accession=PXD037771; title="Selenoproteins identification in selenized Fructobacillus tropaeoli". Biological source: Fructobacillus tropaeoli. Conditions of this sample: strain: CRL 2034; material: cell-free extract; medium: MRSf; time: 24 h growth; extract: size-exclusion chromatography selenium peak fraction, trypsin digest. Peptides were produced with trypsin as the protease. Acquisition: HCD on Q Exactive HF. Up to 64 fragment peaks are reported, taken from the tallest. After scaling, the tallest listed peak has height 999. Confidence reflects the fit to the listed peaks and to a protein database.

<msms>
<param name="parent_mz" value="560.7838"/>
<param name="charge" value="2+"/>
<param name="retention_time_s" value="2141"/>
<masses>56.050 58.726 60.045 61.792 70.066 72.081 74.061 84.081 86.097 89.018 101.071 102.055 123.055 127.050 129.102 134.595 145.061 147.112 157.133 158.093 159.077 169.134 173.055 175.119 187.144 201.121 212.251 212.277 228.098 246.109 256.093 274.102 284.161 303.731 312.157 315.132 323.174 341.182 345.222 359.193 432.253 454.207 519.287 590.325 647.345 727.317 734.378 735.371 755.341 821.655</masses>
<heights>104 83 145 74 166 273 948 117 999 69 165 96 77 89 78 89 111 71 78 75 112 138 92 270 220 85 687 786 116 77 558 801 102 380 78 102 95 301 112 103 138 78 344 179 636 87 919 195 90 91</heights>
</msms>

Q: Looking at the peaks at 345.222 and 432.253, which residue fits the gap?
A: Gap 87.031: serine (S), residue mass 87.032.

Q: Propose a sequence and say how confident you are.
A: GDTLSGASSVAR
Estimated confidence: very strong, 99%

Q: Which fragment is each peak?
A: imm. S at 60.05, imm. V at 72.08, imm. T at 74.06, imm. L/I at 86.10, a2 at 145.06, y1-NH3 at 158.09, internal AS at 159.08, b2 at 173.06, y1 at 175.12, internal LS at 201.12, a3 at 246.11, b3-H2O at 256.09, b3 at 274.10, y3 at 345.22, internal TLSG at 359.19, y4 at 432.25, y5 at 519.29, y6 at 590.33, y7 at 647.35, y8 at 734.38

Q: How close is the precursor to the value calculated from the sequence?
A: Compared with the calculated m/z (560.7833), the error amounts to +0.9 ppm.

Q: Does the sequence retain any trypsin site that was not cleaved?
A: Missed sites: 0.